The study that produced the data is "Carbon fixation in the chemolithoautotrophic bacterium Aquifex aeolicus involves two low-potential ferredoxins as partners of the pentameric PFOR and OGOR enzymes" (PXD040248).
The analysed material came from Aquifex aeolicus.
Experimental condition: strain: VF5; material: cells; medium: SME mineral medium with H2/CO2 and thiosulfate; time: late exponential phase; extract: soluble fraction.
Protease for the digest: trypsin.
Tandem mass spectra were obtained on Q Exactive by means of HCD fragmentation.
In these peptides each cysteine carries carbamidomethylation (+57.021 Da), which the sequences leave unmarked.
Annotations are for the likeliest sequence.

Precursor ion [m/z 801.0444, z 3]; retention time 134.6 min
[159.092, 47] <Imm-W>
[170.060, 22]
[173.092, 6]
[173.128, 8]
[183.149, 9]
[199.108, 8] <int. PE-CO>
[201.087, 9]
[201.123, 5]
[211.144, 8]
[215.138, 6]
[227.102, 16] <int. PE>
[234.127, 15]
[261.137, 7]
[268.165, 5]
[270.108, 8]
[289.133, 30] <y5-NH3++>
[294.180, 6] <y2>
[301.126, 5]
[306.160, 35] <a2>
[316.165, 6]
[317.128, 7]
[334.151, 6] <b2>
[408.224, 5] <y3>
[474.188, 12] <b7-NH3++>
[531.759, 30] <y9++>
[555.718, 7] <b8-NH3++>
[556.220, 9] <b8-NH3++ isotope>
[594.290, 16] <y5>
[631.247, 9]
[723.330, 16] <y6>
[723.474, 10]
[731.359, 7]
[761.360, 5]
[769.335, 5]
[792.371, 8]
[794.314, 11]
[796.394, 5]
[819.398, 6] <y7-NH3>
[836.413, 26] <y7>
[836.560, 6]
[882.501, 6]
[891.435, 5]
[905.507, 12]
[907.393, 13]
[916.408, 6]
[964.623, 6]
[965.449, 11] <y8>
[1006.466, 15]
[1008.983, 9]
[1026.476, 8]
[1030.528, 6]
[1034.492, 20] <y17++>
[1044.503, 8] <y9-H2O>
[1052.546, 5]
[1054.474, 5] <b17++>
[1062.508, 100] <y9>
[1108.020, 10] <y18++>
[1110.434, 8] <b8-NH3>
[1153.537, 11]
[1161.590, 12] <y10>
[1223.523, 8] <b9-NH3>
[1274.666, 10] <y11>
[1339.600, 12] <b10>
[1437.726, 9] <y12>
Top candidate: WFNTN[Deamidated]YHYLVPELEGENFK, toss-up or WFN[Deamidated]TNYHYLVPELEGENFK, toss-up
Same sequence; the site is what is uncertain.
From protein: 5-methyltetrahydropteroyltriglutamate--homocysteine methyltransferase (metE, O67606)
Neutral mass: 2400.111 Da